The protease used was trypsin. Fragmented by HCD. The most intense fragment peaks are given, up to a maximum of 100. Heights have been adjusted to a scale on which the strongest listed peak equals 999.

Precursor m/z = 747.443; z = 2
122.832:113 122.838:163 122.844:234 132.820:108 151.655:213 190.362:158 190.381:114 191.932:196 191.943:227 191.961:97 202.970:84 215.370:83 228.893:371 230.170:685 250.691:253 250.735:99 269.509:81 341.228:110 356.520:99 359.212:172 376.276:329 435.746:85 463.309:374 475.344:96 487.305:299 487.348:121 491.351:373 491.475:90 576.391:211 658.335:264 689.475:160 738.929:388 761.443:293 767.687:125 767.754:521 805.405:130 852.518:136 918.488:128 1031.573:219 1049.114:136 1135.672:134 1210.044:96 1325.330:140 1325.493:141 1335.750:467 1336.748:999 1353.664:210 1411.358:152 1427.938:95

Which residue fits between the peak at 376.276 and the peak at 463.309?
Peak-to-peak difference 87.033; matches serine (S), residue mass 87.032.

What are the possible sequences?
[TMT6plex]-ENGQFLLSK[TMT6plex]
Probability correct: 0.99

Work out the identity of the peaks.
intact tag	230.170
b1	359.212
y1	376.276
y2	463.309
y3	576.391
b4	658.335
y4	689.475
prec-NH3++	738.929
b5	805.405
b6	918.488
b7	1031.573
y8	1135.672

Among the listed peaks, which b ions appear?
b1, b4, b5, b6 and b7.

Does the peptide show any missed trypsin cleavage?
Missed sites: 0.